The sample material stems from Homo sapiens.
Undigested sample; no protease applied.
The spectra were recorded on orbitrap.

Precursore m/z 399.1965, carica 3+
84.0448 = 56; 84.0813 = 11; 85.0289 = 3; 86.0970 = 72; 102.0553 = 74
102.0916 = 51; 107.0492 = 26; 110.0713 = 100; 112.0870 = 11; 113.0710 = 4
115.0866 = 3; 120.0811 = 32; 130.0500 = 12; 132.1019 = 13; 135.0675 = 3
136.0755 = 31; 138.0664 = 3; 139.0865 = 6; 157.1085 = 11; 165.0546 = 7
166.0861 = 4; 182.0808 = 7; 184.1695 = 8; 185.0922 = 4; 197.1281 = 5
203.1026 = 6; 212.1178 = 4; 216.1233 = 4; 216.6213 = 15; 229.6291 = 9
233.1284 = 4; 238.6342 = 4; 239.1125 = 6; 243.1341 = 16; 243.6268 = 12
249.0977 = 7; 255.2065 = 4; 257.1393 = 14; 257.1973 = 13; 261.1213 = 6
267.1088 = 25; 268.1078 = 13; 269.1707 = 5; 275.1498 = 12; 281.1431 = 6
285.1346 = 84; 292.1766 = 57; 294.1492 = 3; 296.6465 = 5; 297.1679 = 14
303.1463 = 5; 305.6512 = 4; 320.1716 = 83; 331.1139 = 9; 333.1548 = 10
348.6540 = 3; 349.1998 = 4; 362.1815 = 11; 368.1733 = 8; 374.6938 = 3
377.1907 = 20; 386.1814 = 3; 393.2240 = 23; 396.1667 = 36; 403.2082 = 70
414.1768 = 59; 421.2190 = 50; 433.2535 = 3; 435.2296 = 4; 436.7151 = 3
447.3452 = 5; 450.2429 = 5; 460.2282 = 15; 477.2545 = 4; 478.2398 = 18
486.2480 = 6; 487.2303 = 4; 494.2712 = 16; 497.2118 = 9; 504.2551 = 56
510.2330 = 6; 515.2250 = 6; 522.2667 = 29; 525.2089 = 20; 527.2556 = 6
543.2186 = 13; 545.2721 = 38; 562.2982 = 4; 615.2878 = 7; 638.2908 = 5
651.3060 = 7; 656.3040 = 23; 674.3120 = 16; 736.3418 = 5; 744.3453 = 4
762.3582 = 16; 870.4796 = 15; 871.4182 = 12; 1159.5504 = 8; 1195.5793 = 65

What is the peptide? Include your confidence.
RYTTEFHEL
Confidence: firm, 99%

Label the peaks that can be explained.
{"84.0448": "immonium E-H2O", "86.0970": "immonium L/I", "102.0553": "immonium E", "110.0713": "immonium H", "112.0870": "immonium R-NH3", "120.0811": "immonium F", "132.1019": "y1", "136.0755": "immonium Y", "185.0922": "internal TT-H2O", "203.1026": "internal TT", "239.1125": "internal HE-CO", "243.1341": "y2-H2O", "249.0977": "internal HE-H2O", "257.1393": "internal FH-CO", "267.1088": "internal HE", "285.1346": "internal FH", "292.1766": "a2", "303.1463": "b2-NH3", "320.1716": "b2", "393.2240": "a3", "396.1667": "internal EFH-H2O", "403.2082": "b3-H2O", "414.1768": "internal EFH", "421.2190": "b3", "494.2712": "a4", "504.2551": "b4-H2O", "515.2250": "internal TEFH", "522.2667": "b4", "527.2556": "y4-H2O", "543.2186": "internal EFHE", "545.2721": "y4", "651.3060": "b5", "656.3040": "y5-H2O", "674.3120": "y5", "1195.5793": "p"}